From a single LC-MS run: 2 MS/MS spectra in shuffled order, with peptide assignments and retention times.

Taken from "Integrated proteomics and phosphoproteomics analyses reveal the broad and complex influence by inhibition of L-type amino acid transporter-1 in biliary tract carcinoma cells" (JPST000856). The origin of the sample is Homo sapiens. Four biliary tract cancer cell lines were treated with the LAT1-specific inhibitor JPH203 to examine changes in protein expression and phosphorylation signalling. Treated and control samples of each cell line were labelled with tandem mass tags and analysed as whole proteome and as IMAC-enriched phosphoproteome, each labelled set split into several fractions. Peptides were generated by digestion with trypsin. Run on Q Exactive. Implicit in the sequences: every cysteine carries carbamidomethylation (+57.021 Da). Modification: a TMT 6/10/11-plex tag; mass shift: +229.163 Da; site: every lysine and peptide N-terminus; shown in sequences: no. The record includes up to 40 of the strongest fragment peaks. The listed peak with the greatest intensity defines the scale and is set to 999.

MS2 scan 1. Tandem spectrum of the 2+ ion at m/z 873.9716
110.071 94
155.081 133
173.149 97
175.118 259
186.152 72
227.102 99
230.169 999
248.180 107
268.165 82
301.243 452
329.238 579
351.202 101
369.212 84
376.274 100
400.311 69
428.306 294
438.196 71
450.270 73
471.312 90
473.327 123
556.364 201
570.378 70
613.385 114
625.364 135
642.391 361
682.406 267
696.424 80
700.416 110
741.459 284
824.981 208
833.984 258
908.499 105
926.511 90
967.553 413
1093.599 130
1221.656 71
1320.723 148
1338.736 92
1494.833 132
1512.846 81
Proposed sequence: VVQGS[Phospho]PEVPGITVR, firm, 99%
Fragment assignments: 230.169 tag ion, 329.238 b1, 301.243 a1, 967.553 y9, 642.391 y6, 428.306 b2, 741.459 y7, 682.406 b5-98, 175.118 y1, 824.981 prec-98^2, 556.364 b3, 1320.723 y13-98, 625.364 y6-17, 155.081 internal-PG, 1093.599 y11-98, 613.385 b4, 908.499 b7-98, 227.102 internal-PE, 369.212 internal-PGIT, 268.165 internal-PGI, 1221.656 y12-98, 400.311 a2
Retention time: 72.6 min

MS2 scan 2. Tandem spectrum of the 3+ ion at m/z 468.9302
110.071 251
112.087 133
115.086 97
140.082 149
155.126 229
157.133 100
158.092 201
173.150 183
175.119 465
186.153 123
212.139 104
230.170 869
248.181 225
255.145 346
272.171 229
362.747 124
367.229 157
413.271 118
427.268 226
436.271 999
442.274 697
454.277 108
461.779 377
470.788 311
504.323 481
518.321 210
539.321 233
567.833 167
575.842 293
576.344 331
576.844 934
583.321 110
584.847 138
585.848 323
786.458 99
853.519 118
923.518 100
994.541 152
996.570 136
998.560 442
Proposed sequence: HKES[Phospho]LPR, firm, 99%
Fragment assignments: 436.271 prec-98^3, 230.170 tag ion, 175.119 y1, 461.779 b4-98^2, 255.145 y2-17, 470.788 y6-98^2, 110.071 imm H, 272.171 y2, 427.268 b3^2, 518.321 b5-98^2, 158.092 y1-17, 367.229 b1, 112.087 imm R-17, 362.747 b2^2, 583.321 y5-98, 454.277 y4-98
Retention time: 39.4 min